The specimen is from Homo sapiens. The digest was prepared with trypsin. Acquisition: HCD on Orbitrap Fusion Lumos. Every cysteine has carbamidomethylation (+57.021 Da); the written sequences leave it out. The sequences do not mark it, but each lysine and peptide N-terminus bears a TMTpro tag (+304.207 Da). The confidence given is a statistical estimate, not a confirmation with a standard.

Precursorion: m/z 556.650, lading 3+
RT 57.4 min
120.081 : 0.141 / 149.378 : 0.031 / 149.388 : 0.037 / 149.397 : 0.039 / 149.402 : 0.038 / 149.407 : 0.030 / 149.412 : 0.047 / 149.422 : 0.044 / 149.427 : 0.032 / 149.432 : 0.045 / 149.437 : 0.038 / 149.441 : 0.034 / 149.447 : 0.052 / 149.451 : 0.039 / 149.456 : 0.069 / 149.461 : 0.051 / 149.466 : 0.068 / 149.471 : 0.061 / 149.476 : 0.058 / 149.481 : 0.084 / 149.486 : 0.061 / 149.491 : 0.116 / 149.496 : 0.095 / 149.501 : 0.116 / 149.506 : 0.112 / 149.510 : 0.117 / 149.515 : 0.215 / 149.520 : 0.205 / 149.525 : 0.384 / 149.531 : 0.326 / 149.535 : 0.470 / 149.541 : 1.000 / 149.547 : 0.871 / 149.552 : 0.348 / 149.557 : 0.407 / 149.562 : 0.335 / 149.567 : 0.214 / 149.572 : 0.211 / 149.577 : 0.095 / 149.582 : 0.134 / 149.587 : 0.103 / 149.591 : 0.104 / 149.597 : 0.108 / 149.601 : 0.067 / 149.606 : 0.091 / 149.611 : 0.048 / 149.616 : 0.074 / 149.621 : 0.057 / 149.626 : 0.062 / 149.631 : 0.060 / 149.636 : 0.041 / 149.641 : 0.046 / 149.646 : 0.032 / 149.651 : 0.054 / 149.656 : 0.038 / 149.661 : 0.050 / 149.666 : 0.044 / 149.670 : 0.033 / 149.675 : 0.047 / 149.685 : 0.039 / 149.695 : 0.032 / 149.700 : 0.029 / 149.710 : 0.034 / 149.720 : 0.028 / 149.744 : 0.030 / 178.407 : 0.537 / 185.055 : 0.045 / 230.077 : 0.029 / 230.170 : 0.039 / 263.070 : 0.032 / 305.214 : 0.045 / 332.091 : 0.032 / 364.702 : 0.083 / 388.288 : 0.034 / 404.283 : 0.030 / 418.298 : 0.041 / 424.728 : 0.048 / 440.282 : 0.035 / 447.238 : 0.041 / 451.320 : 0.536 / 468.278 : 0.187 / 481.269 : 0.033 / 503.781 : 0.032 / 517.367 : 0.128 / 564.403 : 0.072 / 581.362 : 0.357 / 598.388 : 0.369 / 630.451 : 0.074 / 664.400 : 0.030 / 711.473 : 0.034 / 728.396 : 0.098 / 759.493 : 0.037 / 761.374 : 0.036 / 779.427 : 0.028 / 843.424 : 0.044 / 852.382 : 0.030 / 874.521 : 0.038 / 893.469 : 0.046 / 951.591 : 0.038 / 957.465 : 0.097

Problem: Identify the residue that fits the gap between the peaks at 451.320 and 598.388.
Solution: Between the peaks lies a gap of 147.068, matching phenylalanine (F), for which the residue mass is 147.068.

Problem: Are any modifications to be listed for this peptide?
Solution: Yes, list oxidation on M3.

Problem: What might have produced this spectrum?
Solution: YLM(+15.99)DNLFK (0.99)

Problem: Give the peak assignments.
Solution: y1 at 451.320, y2 at 598.388, y3 at 711.473, b1 at 468.278, b2 at 581.362, b3 at 728.396, b4 at 843.424, b5 at 957.465, b3-CH4SO at 664.400, b4-CH4SO at 779.427, b5-CH4SO at 893.469, a1 at 440.282, immonium F at 120.081, cleaved tag at 305.214

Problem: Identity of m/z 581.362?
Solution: The peak at m/z 581.362 comes from b2, that is, the first 2 residues (YL), charge 1+.

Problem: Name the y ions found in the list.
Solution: y1, y2 and y3.

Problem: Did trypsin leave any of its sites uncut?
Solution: Missed sites: 0.

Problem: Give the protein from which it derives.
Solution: BCL2/adenovirus E1B 19 kDa protein-interacting protein 2 (BNIP2, Q12982), residues 185 to 192.